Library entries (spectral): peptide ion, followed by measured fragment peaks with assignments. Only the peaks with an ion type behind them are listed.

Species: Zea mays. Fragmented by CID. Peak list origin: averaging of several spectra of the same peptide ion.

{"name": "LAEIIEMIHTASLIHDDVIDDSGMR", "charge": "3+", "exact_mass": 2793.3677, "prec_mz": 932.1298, "mz": [314.164, 427.247, 450.201, 540.330, 565.232, 630.264, 669.372, 793.339, 800.409, 836.944, 870.744, 871.074, 872.896, 892.411, 913.498, 926.443, 941.431, 997.972, 1007.427, 1063.493, 1122.458, 1128.012, 1184.550, 1241.087], "intensity": [61, 76, 52, 53, 38, 79, 71, 42, 54, 38, 33, 77, 41, 35, 35, 63, 80, 72, 41, 47, 40, 100, 95, 30], "ion": ["b3", "b4", "y4", "b5", "y5", "y11^2", "b6", "y7", "b7", "b15^2", "y23^3", "y23^3 M+1", "y16^2", "y8", "b8", "parent-NH3^3", "y17^2", "y18^2", "y9", "y19^2", "y10", "y20^2", "y21^2", "y22^2"]}
Match probability: 99%

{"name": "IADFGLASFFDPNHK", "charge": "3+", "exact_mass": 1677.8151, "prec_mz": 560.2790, "mz": [320.117, 391.154, 398.208, 477.255, 478.233, 495.262, 610.282, 616.798, 617.314, 681.824, 688.356, 739.343, 757.351, 783.371, 904.416, 991.453, 1062.483, 1232.579], "intensity": [29, 40, 11, 12, 33, 100, 62, 32, 64, 18, 18, 17, 91, 17, 57, 85, 62, 19], "ion": ["DFG internal", "ADFG internal", "y3", "y4-H2O", "y4-NH3", "y4", "y5", "y11^2", "b6", "y12-NH3^2", "b7", "y6-H2O", "y6", "y14^2", "y7", "y8", "y9", "y11"]}
Match probability: 99%